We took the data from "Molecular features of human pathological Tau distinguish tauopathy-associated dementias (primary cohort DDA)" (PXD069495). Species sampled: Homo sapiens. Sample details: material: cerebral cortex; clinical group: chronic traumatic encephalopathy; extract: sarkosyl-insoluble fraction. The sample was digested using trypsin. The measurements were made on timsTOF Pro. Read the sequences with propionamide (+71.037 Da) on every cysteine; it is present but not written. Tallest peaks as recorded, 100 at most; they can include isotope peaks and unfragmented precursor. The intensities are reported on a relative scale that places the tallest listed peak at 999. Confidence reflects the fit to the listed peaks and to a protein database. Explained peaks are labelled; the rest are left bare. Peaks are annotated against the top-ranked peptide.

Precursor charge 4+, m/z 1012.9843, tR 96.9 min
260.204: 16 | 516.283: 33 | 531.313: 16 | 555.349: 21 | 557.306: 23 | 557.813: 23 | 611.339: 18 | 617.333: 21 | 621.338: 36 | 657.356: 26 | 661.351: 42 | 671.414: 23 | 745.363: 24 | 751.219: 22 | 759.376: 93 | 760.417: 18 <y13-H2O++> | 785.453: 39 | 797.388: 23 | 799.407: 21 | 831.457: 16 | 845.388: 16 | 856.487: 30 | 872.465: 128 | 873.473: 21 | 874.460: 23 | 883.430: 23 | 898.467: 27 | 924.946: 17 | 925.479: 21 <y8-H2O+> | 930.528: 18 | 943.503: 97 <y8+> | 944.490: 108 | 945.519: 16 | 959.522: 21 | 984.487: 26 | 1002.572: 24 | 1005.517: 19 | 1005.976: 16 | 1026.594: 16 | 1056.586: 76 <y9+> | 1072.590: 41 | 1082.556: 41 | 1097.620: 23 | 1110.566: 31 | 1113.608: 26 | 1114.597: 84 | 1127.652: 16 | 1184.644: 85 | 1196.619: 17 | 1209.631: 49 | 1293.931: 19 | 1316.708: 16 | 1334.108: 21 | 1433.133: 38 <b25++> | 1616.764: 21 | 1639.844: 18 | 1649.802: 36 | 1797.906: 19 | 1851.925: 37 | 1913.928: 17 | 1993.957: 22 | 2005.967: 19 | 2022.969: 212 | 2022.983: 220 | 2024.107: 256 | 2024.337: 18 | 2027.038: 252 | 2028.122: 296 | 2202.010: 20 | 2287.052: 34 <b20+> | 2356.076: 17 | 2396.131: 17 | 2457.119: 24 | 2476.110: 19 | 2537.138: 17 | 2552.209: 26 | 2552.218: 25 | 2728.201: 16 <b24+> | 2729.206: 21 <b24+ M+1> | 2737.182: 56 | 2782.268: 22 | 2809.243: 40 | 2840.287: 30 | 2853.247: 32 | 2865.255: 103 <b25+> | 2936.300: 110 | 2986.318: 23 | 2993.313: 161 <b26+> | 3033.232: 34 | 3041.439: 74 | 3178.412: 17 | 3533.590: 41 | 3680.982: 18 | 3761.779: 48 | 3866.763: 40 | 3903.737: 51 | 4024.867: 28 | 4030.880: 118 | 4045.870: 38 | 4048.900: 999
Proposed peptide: VGDQELPDQDEMDLSDWLVTPQESHKLRKPENGSR, 60%
Observed mass: 4047.908 Da